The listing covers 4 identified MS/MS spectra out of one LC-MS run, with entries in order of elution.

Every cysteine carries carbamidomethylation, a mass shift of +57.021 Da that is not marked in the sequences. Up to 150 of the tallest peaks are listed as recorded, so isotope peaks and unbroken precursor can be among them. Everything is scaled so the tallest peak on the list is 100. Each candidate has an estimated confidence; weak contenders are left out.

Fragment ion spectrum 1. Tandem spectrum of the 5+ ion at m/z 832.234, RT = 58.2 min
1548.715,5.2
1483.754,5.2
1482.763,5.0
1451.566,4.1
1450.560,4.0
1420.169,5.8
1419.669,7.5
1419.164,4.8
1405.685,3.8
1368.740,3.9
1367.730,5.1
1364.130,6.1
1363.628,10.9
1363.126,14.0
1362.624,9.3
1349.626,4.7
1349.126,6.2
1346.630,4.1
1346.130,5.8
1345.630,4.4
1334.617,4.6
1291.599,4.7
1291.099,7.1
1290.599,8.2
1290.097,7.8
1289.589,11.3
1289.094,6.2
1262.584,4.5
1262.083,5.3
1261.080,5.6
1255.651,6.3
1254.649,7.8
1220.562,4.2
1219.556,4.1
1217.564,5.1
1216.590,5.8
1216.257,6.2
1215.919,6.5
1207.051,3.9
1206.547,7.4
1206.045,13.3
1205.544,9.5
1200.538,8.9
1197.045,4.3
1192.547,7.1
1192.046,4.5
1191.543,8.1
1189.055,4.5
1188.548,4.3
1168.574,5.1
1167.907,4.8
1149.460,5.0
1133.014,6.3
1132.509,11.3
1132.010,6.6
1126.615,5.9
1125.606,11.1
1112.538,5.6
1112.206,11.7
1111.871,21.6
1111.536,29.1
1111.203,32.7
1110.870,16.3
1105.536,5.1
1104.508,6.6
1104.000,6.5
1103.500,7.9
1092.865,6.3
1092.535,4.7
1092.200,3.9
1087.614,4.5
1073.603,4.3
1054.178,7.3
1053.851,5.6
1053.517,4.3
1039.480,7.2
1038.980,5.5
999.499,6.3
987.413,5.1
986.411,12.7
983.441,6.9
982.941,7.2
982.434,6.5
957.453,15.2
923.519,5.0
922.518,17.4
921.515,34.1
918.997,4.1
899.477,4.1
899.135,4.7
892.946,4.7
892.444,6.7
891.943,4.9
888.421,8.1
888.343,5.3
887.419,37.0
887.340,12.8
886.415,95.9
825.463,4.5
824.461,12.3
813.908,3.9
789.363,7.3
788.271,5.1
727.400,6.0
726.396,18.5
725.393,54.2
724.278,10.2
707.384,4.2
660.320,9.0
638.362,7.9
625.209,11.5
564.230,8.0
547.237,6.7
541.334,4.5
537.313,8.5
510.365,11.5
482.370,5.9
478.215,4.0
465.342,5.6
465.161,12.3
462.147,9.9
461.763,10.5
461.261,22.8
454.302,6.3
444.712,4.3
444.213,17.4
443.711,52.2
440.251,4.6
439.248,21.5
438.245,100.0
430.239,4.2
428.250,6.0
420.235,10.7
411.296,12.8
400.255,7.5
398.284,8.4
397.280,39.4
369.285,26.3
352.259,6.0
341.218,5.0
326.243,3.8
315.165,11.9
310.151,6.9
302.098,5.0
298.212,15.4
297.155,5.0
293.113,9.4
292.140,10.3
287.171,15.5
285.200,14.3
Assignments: int(PGH) = 292.140, int(ALI) = 298.212, int(ADD) = 302.098, int(LGSG) = 315.165, a4 = 369.285, b4 = 397.280, b4 13C = 398.284, int(ALIL) = 411.296, y4-H2O = 420.235, y4 = 438.245, y4 13C = 439.248, y4 13C2 = 440.251, y9++ = 461.261, y9++ 13C = 461.763, int(DYAD) = 465.161, a5 = 482.370, b5 = 510.365, y5 = 537.313, y6 = 638.362, y7-H2O = 707.384, y7 = 725.393, y7 13C = 726.396, y7 13C2 = 727.400, y8 = 824.461, y8 13C = 825.463, y16++ = 891.943, y16++ 13C = 892.444, y16++ 13C2 = 892.946, y9 = 921.515, y9 13C = 922.518, y9 13C2 = 923.519, y28+++ = 1053.517, y28+++ 13C = 1053.851, y28+++ 13C2 = 1054.178, y11 = 1125.606, y11 13C = 1126.615, y12 = 1254.649, y12 13C = 1255.651, y13 = 1367.730, y13 13C = 1368.740, y14 = 1482.763, y14 13C = 1483.754
Putative peptide: VALILGSGLGDYADDIRVVDTLDYHDIEGFPVSTVPGHK selected as M+3
Probability correct: 0.90

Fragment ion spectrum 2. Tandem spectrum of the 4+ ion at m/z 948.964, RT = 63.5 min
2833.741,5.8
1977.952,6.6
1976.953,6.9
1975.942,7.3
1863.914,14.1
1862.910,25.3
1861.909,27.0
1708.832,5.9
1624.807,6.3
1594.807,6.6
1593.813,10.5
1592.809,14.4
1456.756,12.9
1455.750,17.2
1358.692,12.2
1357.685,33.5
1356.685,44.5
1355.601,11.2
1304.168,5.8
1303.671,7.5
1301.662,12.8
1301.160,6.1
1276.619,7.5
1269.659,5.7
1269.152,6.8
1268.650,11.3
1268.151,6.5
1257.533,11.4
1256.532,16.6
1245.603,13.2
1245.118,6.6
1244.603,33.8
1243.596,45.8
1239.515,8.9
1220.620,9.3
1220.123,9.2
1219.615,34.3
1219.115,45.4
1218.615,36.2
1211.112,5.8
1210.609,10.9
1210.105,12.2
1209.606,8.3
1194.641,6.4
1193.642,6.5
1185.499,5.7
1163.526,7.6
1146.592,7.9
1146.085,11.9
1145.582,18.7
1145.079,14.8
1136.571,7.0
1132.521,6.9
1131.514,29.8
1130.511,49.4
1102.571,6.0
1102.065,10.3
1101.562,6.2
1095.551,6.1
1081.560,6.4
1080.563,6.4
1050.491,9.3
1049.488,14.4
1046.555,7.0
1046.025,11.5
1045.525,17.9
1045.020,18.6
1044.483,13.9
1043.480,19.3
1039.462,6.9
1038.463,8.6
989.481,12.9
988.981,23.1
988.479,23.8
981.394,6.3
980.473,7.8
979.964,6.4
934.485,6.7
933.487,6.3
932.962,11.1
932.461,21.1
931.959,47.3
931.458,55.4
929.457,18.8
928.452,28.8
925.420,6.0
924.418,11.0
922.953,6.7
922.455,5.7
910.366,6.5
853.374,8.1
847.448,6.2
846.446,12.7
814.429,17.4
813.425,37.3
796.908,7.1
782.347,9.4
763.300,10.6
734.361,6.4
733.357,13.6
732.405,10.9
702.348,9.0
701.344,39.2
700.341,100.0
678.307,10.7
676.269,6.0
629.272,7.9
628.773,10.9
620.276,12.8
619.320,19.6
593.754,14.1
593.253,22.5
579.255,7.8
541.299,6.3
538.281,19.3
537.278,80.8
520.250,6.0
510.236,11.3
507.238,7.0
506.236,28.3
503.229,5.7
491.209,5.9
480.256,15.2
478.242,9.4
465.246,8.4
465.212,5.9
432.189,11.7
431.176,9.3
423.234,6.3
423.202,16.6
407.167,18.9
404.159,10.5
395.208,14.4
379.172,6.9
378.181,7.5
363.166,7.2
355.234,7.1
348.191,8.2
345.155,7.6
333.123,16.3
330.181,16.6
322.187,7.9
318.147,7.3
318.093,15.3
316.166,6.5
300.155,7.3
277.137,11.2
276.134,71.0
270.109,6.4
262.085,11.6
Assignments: int(NM[Oxidation]) = 262.085, int(PGD) = 270.109, b3 = 276.134, b3 13C = 277.137, int(SDD) = 318.093, int(M[Oxidation]AV) = 318.147, y2 = 322.187, int(FSL-H2O) = 330.181, int(ANM[Oxidation]) = 333.123, int(FSL) = 348.191, int(GGTF) = 363.166, a4 = 395.208, int(AANM[Oxidation]) = 404.159, int(PGDH) = 407.167, b4 = 423.202, y3 = 423.234, int(LSDD) = 431.176, int(NM[Oxidation]AV) = 432.189, int(DHVI) = 465.246, y4 = 480.256, int(PGDHV) = 506.236, int(PGDHV) 13C = 507.238, b5 = 510.236, y5-NH3 = 520.250, y5 = 537.278, y5 13C = 538.281, b6-H2O = 579.255, int(PGDHVI) = 619.320, y6 = 700.341, y6 13C = 701.344, y6 13C2 = 702.348, b8 = 782.347, y14++ = 796.908, y7 = 813.425, y7 13C = 814.429, y17-H2O++ = 922.455, y17-H2O++ 13C = 922.953, b10 = 924.418, b10 13C = 925.420, y8 = 928.452, y8 13C = 929.457, y17++ = 931.458, y17++ 13C = 931.959, precursor-CH4SO++++ = 932.461, y18-NH3++ = 979.964, y18-NH3++ 13C = 980.473, y18++ = 988.479, y18++ 13C = 988.981, y18++ 13C2 = 989.481, b11 = 1038.463, b11 13C = 1039.462, y9 = 1043.480, y9 13C = 1044.483, y19++ = 1045.020, y19++ 13C = 1045.525, y19++ 13C2 = 1046.025, y20++ = 1101.562, y20++ 13C = 1102.065, y20++ 13C2 = 1102.571, y10 = 1130.511, y10 13C = 1131.514, y10 13C2 = 1132.521, y21-NH3++ = 1136.571, y21++ = 1145.079, y21++ 13C = 1145.582, y21++ 13C2 = 1146.085, y21++ 13C3 = 1146.592, b12 = 1185.499, y22-H2O++ = 1209.606, y22-H2O++ 13C = 1210.105, y22-H2O++ 13C2 = 1210.609, y22-H2O++ 13C3 = 1211.112, y22++ = 1218.615, y22++ 13C = 1219.115, y22++ 13C2 = 1219.615, y22++ 13C3 = 1220.123, b13-NH3 = 1239.515, y11 = 1243.596, y11 13C = 1244.603, y11 13C2 = 1245.603, b13 = 1256.532, b13 13C = 1257.533, y23++ = 1268.151, y23++ 13C = 1268.650, y23++ 13C2 = 1269.152, y23++ 13C3 = 1269.659, y24++ = 1303.671, y24++ 13C = 1304.168, b14 = 1355.601, y12 = 1356.685, y12 13C = 1357.685, y12 13C2 = 1358.692, y13 = 1455.750, y13 13C = 1456.756, y14 = 1592.809, y14 13C = 1593.813, y14 13C2 = 1594.807, y17 = 1861.909, y17 13C = 1862.910, y17 13C2 = 1863.914, y18 = 1975.942, y18 13C = 1976.953, y18 13C2 = 1977.952
Putative peptide: GFAFSSGQAANM[Oxidation]AVFSLLNPGDHVILSDDIYGGTFR selected as M+2
Probability correct: 0.99

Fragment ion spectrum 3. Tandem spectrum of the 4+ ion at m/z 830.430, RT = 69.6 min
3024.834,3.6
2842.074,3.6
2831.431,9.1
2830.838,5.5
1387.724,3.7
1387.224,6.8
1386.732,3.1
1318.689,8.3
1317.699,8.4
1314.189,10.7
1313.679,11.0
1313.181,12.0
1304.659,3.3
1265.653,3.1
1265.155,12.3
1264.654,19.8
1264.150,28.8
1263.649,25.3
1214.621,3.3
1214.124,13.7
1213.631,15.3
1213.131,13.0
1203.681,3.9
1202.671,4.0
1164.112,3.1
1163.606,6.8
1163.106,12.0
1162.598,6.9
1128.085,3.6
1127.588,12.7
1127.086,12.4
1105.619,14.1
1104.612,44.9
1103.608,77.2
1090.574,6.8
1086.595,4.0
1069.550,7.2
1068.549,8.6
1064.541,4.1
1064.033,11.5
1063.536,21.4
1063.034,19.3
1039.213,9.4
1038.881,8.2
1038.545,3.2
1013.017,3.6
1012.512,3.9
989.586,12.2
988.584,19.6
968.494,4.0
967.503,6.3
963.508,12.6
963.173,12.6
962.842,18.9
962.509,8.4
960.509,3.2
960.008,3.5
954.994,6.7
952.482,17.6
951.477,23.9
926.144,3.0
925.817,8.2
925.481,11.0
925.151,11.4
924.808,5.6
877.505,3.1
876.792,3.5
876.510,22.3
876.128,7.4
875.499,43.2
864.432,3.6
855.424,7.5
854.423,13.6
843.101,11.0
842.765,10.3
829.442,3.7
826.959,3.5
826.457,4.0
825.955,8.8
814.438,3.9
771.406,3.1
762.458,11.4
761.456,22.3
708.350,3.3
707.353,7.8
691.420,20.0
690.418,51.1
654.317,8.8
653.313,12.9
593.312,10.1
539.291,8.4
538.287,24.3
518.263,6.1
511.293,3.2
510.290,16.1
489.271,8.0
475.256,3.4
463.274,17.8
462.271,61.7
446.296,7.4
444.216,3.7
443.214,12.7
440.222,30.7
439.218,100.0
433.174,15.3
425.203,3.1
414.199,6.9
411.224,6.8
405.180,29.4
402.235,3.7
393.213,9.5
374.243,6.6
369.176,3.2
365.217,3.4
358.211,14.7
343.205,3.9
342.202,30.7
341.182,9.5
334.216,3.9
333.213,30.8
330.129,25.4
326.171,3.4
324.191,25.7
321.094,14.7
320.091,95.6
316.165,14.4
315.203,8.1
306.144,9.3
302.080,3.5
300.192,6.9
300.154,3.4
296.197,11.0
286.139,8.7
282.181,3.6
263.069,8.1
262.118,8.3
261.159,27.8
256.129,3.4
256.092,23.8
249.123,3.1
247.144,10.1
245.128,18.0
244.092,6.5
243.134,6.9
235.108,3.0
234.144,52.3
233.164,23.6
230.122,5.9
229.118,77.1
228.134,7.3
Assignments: b3-CH4SO = 256.092, b3-H2O = 302.080, int(PFA) = 316.165, b3 = 320.091, b3 13C = 321.094, int(EEA) = 330.129, int(DII) = 342.202, int(DII) 13C = 343.205, y3 = 365.217, b4-CH4SO = 369.176, int(IIF) = 374.243, int(TTAK) = 402.235, a4 = 405.180, b4 = 433.174, y4 = 462.271, y4 13C = 463.274, int(DIIF) = 489.271, y5 = 593.312, y6 = 707.353, y14++ = 825.955, y14++ 13C = 826.457, y14++ 13C2 = 826.959, b8-CH4SO = 829.442, y22+++ = 842.765, y22+++ 13C = 843.101, y7 = 854.423, y7 13C = 855.424, y24+++ = 924.808, y16++ = 954.994, y25+++ = 962.509, y25+++ 13C = 962.842, y25+++ 13C2 = 963.173, y25+++ 13C3 = 963.508, y8 = 967.503, y17++ = 1012.512, y17++ 13C = 1013.017, y27+++ = 1038.545, y27+++ 13C = 1038.881, y27+++ 13C2 = 1039.213, y18++ = 1063.034, y18++ 13C = 1063.536, y18++ 13C2 = 1064.033, y18++ 13C3 = 1064.541, y9 = 1068.549, y9 13C = 1069.550, y19++ = 1127.086, y19++ 13C = 1127.588, y19++ 13C2 = 1128.085, y20++ = 1162.598, y20++ 13C = 1163.106, y20++ 13C2 = 1163.606, y20++ 13C3 = 1164.112, y21++ = 1213.131, y21++ 13C = 1213.631, y21++ 13C2 = 1214.124, y21++ 13C3 = 1214.621, y22++ = 1263.649, y22++ 13C = 1264.150, y22++ 13C2 = 1264.654, y22++ 13C3 = 1265.155, y23-NH3++ = 1304.659, y23++ = 1313.181, y23++ 13C = 1313.679, y23++ 13C2 = 1314.189
Putative peptide: GM[Oxidation]DIIFVTTAKTDEEARELLTLFNMPFAK selected as M+1
Probability correct: 0.99

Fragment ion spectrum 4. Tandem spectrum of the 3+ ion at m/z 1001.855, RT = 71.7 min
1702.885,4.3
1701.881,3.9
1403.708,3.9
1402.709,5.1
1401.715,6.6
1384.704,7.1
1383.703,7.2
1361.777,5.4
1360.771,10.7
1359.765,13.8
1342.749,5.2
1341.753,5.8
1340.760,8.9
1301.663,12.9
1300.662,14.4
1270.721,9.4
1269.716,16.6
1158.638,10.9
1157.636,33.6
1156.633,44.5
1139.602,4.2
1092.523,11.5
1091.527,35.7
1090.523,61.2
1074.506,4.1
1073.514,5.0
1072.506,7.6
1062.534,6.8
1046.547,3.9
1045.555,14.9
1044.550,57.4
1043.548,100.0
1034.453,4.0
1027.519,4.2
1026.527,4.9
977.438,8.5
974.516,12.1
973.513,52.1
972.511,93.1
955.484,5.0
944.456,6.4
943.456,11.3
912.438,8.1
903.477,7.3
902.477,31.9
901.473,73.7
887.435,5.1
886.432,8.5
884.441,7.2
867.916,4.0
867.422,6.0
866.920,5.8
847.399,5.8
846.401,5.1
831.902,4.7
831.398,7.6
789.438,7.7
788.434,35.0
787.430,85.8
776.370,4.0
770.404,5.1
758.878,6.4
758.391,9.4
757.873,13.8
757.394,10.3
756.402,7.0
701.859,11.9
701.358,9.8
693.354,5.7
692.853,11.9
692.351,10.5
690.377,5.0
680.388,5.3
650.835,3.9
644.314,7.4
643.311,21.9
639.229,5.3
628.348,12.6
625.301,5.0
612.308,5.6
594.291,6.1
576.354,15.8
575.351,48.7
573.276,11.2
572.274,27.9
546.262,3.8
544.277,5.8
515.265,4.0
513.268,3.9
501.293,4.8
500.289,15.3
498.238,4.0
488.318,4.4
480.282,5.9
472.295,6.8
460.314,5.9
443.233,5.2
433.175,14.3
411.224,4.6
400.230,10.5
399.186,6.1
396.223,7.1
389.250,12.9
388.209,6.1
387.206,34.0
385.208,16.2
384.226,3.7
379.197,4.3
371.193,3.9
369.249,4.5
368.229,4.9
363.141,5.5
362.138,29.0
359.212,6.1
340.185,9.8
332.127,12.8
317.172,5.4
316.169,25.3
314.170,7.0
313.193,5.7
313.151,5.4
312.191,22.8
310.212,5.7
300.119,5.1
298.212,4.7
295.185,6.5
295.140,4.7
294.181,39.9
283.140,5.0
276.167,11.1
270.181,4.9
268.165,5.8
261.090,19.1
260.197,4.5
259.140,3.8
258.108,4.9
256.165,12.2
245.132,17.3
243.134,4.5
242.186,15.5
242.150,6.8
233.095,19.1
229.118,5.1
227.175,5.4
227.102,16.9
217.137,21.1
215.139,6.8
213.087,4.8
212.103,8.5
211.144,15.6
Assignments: int(PI) = 211.144, int(NP) = 212.103, int(PD) = 213.087, int(IT) = 215.139, a2 = 217.137, int(LL) = 227.175, int(TM) = 233.095, int(LQ) = 242.150, b2 = 245.132, int(IAA) = 256.165, int(QE) = 258.108, y2-NH3 = 259.140, int(ME) = 261.090, y2 = 276.167, int(ANP) = 283.140, int(PIT-H2O) = 294.181, int(PIT-H2O) 13C = 295.185, int(ALL) = 298.212, int(PDS) = 300.119, int(PIT) = 312.191, int(PIT) 13C = 313.193, int(EAL) = 314.170, b3 = 316.169, b3 13C = 317.172, int(MEA) = 332.127, a4 = 359.212, int(TME) = 362.138, int(TME) 13C = 363.141, int(IAAL) = 369.249, int(LQE) = 371.193, int(AALQ) = 384.226, b4 = 387.206, b4 13C = 388.209, y3 = 389.250, int(PDSV) = 399.186, int(TMEA) = 433.175, int(PITM) = 443.233, a5 = 472.295, y4 = 488.318, b5 = 500.289, b5 13C = 501.293, y10-H2O++ = 513.268, int(PITME) = 572.274, int(PITME) 13C = 573.276, y5 = 575.351, y5 13C = 576.354, b6 = 628.348, int(PITMEA) = 643.311, int(PITMEA) 13C = 644.314, y6 = 690.377, b7 = 757.394, b7 13C = 758.391, y7-NH3 = 770.404, y7 = 787.430, y7 13C = 788.434, y7 13C2 = 789.438, y8-NH3 = 884.441, b8 = 886.432, b8 13C = 887.435, y8 = 901.473, y8 13C = 902.477, y8 13C2 = 903.477, b9 = 943.456, b9 13C = 944.456, y9-NH3 = 955.484, y9 = 972.511, y9 13C = 973.513, y9 13C2 = 974.516, y10-NH3 = 1026.527, y10 = 1043.548, y10 13C = 1044.550, y10 13C2 = 1045.555, a10 = 1062.534, b10-H2O = 1072.506, b10-H2O 13C = 1073.514, b10 = 1090.523, b10 13C = 1091.527, b10 13C2 = 1092.523, y11-NH3 = 1139.602, y11 = 1156.633, y11 13C = 1157.636, y11 13C2 = 1158.638, y12 = 1269.716, y12 13C = 1270.721, b12 = 1300.662, b12 13C = 1301.663, y13 = 1340.760, y13 13C = 1341.753, y13 13C2 = 1342.749, b13-H2O = 1383.703, b13-H2O 13C = 1384.704, b13 = 1401.715, b13 13C = 1402.709, b13 13C2 = 1403.708, y16 = 1701.881, y16 13C = 1702.885
Putative peptide: MIAALQEEGFPITMEALLAANPDSVITR selected as M+2
Probability correct: 0.99

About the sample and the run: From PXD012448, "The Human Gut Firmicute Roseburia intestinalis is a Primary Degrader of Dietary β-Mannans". The sample material stems from Roseburia intestinalis L1-82. Experimental condition: strain: L1-82; genome: PRJNA30005; medium: YCFA with 0.5% glucose; time: mid-exponential phase. The sample was digested using trypsin. Spectra were acquired by HCD fragmentation; the instrument was Q Exactive.